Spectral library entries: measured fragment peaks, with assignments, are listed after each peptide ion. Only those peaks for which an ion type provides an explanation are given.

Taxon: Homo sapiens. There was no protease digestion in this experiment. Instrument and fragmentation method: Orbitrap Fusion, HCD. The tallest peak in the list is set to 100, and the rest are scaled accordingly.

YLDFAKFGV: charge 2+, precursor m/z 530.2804
84.081 / 22% (imm K-NH3)
86.097 / 100% (imm L/I)
120.081 / 13% (imm F)
136.076 / 53% (imm Y)
200.141 / 9% (int(AK))
235.110 / 5% (int(DF-CO))
249.162 / 28% (a2)
263.105 / 5% (int(DF))
277.157 / 11% (b2)
450.275 / 5% (y4)
521.311 / 7% (y5)
668.383 / 6% (y6)
783.410 / 28% (y7)
P(correct): 0.99